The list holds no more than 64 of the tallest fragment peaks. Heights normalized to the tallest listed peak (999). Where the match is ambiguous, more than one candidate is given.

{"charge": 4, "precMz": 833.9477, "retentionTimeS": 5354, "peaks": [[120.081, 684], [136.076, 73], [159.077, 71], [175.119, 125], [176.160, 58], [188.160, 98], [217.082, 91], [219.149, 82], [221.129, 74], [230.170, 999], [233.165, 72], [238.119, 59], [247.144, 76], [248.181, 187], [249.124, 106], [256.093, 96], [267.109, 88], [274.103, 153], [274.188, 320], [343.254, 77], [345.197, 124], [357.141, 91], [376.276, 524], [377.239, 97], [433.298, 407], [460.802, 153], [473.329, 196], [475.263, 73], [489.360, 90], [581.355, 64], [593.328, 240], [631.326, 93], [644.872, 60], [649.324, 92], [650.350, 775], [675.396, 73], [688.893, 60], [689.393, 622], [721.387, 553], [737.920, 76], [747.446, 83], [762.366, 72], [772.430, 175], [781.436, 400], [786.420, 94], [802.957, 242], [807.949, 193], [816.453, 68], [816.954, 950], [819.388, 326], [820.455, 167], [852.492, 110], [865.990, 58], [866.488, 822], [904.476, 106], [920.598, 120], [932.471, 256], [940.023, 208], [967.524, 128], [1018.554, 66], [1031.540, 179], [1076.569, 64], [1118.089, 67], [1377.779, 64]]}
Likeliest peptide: [+229.1629]-FVSK[+229.1629]PGSSEPSAVFTGDTLFVAGC[+57.0215]GK[+229.1629], 99%
Modified residues: a TMT 6/10/11-plex tag on the N-terminus, a TMT 6/10/11-plex tag on K4, carbamidomethylation on C24 and a TMT 6/10/11-plex tag on K26 | Calculated mass: 3331.7731 Da | Species: Mus musculus | Residues whose order the peaks leave open: V2-K4, P5-S7, S8-E9, T15-D17, T18-L19
Fragment ions:
y1: 376.28
y2: 433.30
y3: 593.33
y4: 650.35
y5: 721.39
y6: 820.46
y7: 967.52
b1: 377.24
b4: 920.60
b4++: 460.80
b7++: 581.36
b9: 1377.78
b9++: 689.39
b10++: 737.92
b11++: 781.44
b12++: 816.95
b13++: 866.49
b14++: 940.02
b17++: 1076.57
b11-H2O++: 772.43
b12-H2O++: 807.95
b18-H2O++: 1118.09
internal SA: 159.08
internal SE: 217.08
internal VF-CO: 219.15
internal FT-CO: 221.13
internal VF: 247.14
internal FT: 249.12
internal TGD-H2O: 256.09
internal TGD: 274.10
imm(F): 120.08
intact tag: 230.17

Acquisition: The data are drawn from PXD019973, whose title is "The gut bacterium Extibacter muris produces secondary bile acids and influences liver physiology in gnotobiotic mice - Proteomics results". Derived from Mus musculus. The sample: material: liver. Enzyme used for proteolysis: trypsin. Measured on Q Exactive HF.